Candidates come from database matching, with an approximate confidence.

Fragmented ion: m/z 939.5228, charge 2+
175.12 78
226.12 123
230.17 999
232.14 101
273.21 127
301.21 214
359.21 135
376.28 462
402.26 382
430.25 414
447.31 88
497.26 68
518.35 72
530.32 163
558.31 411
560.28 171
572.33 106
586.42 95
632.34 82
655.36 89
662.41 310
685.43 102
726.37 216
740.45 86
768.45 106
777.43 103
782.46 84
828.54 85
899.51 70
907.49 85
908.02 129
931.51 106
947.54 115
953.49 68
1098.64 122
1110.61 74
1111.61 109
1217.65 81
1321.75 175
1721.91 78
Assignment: [TMT6plex]-AEQPLYGLDGSAAK[TMT6plex] (confidence 99%)
PTMs: a TMT 6/10/11-plex tag on the N-terminus and a TMT 6/10/11-plex tag on K14 | Elemental formula: C78[13C]8H138N18[15N]2O26 | Mass error: +0.5 ppm | Share of listed intensity explained: 66% | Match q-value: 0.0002 | Protein match: Serine/threonine-protein kinase tousled-like 2 (Tlk2, O55047) | Protein positions: 92-105 | Measured neutral mass: 1877.031 Da
Peak labels: tag ion 230.17, y1 376.28, b2 430.25, b3 558.31, a2 402.26, y5 662.41, b1 301.21, a3 530.32, a1 273.21, internal QP 226.12, y8 947.54, b5 768.45, b6 931.51, y6 777.43, b4 655.36, y2 447.31, a5 740.45, y9 1110.61, y3 518.35

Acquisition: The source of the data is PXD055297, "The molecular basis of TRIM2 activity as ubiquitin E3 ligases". The study's record names Homo sapiens and Mus musculus. Experimental condition: method: TMT isobaric labelling, high pH reversed-phase fractionation, nanoLC-MS/MS DDA; fraction: fraction 10. Enzyme used for proteolysis: trypsin. Peptide fragmentation: HCD.